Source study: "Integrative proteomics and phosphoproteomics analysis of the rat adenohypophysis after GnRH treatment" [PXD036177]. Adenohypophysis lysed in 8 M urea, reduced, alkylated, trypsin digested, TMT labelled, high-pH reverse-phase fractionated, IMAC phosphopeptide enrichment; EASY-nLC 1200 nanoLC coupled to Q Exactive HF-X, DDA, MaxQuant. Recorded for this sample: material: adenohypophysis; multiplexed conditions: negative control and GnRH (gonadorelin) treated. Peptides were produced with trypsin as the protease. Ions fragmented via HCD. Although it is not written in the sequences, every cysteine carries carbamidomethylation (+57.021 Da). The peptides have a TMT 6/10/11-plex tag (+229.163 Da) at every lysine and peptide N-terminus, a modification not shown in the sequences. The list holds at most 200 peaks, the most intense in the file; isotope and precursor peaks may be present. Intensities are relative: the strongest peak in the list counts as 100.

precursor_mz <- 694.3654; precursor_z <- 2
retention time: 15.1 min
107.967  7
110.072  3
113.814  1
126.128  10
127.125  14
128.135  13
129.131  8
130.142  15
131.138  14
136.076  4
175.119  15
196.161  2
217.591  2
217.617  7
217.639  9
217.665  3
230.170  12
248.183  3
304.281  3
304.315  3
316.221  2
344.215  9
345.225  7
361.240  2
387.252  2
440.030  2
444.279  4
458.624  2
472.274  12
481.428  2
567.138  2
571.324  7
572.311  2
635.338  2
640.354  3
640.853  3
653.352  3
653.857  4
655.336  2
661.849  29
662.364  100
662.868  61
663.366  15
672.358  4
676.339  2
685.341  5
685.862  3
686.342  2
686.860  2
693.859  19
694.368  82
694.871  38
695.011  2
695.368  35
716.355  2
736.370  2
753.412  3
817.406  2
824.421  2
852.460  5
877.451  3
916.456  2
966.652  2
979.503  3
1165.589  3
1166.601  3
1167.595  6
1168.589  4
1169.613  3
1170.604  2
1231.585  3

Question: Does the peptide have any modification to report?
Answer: Yes, the following: oxidation on M4.

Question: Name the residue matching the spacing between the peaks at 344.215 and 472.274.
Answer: Observed 128.059, residue mass 128.059, matched to glutamine (Q).

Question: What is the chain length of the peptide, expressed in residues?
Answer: Residue count: 10.

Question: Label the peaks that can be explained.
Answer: 175.119: y1 +R; 345.225: y3 +AV; 571.324: y5 +PE; 672.358: y6 +T; 916.456: y8 +PM(+15.99); 344.215: b1 +N; 472.274: b2 +Q; 716.355: b4 +PM(+15.99); 817.406: b5 +T; 655.336: y6-NH3; 852.460: y8-CH4SO; 753.412: b5-CH4SO; 979.503: b7-CH4SO; 316.221: a1; 444.279: a2; 662.364: parent-CH4SO++; 685.862: parent-NH3++; 694.368: parent++; 230.170: tag ion; 126.128: reporter; 127.125: reporter; 128.135: reporter; 129.131: reporter; 130.142: reporter; 131.138: reporter; 662.868: parent-CH4SO++ 13C; 663.366: parent-CH4SO++ 13C2; 694.871: parent++ 13C; 695.368: parent++ 13C2

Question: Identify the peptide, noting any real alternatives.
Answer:
1. NQPM(+15.99)TPEAVR	very high

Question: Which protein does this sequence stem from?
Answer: Peroxisomal multifunctional enzyme type 2 (Hsd17b4, P97852), residues 261 to 270.